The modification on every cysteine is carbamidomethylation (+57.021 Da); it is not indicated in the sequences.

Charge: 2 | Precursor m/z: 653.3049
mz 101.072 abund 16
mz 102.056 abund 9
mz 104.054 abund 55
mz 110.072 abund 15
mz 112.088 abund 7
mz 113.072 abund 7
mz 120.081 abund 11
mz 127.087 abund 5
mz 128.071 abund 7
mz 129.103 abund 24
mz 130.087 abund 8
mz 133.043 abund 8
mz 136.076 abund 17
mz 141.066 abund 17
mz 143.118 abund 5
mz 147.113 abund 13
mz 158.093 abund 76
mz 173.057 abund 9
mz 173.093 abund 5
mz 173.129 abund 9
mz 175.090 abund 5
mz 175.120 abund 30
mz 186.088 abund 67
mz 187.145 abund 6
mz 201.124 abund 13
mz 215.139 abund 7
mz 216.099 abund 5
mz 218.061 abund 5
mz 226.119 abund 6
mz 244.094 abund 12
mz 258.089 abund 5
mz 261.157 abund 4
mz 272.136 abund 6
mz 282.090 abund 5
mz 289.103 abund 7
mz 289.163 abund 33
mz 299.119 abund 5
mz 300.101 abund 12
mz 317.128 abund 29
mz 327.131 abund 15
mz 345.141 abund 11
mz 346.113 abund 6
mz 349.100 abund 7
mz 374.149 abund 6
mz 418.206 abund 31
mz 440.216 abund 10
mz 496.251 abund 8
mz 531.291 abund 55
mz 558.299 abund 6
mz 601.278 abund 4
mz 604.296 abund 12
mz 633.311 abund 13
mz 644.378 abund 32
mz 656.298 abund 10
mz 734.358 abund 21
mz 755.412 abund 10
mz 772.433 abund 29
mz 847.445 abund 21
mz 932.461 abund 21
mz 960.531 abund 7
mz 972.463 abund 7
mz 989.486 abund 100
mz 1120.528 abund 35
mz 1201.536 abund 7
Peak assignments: Q immonium at 101.072, E immonium at 102.056, M immonium at 104.054, R-NH3 immonium at 112.088, C(cam) immonium at 133.043, a2 at 158.093, y1 at 175.120, b2 at 186.088, int(EN-CO) at 216.099, int(GC) at 218.061, int(EN) at 244.094, y2-NH3 at 272.136, y2 at 289.163, b3-H2O at 299.119, b3-NH3 at 300.101, b3 at 317.128, int(MGC) at 349.100, b4 at 374.149, y3 at 418.206, y4 at 531.291, y5 at 644.378, y6-NH3 at 755.412, y6 at 772.433, y7 at 932.461, y8-NH3 at 972.463, y8 at 989.486, y9 at 1120.528
Call: NAMGCQILENR, probability 99%
PTMs: only the fixed ones; Calculated monoisotopic mass: 1304.5965 Da; Precursor mass error: -1.0 ppm; Matched intensity: 66%; Observed mass: 1304.595 Da; Order taken from the database: N1-A2

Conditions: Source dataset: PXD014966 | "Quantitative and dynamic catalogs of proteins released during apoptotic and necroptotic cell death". The origin of the sample is Homo sapiens. The sample: time: 3 h; method: label-free. Digestion: trypsin. Fragmentation type: HCD.